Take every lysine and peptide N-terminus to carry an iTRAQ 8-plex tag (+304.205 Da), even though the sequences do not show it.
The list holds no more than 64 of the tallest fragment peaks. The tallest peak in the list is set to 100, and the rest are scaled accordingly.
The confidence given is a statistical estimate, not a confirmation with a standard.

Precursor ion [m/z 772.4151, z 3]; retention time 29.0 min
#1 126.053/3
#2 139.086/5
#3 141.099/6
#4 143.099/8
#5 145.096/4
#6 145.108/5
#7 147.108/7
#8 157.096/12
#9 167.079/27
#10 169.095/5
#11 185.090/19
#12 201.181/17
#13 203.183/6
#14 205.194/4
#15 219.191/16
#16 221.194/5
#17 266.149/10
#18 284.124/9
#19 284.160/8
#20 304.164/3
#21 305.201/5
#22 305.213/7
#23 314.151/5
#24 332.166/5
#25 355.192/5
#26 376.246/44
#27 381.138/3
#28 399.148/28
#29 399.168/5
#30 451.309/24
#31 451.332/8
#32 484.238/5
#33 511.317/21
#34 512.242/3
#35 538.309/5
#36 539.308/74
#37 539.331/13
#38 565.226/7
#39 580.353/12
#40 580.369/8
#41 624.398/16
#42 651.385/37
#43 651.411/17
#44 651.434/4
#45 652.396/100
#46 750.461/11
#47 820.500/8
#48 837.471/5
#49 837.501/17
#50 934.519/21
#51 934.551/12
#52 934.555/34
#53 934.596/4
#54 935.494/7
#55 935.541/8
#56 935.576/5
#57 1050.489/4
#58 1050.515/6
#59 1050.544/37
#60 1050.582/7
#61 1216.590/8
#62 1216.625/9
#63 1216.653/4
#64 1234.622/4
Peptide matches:
#1 AYLPADDPSFPSVAEK (high)
Modified residues: only the fixed ones | Chemical formula: C92[13C]14H163N23[15N]2O32 | Precursor mass error: -3.1 ppm | Intensity explained: 63% | Cleavages seen: 11 of 15 | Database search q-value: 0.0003 | Protein match: Hydrogenase 3 large subunit (hycE, A0A097QTY4) | Protein positions: 127-142 | Taxon: Thermococcus eurythermalis | Stretches of unproven order: P4-A5, P8-S9, E15-K16
Fragment annotation:
mz,ion
157.096,PS-CO internal
167.079,PS-H2O internal
169.095,PA internal
185.090,PS internal
266.149,PSV-H2O internal
284.124,PAD internal
284.160,PSV internal
305.213,cleaved tag
376.246,b1
399.148,PADD internal
484.238,PSVAE internal
511.317,a2
539.308,b2
580.353,y2
624.398,a3
651.385,y3
652.396,b3
750.461,y4
820.500,b5
837.501,y5
934.551,y6
1050.544,b7
1216.625,b9-H2O
1234.622,b9

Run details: The biological source of the sample is Thermococcus eurythermalis. Cells lysed in urea/thiourea/CHAPS, reduced, alkylated, acetone precipitated, trypsin digested, 8-plex iTRAQ labelled, pooled, SCX fractionated into 20 fractions; nano-LC C18 35 min gradient, TripleTOF 5600 IDA. Sample details: strain: A501; material: cells; medium: Thermococcales rich medium; genome: CP008887-CP008888. Proteolysis was carried out with trypsin. Data acquired on TripleTOF 5600.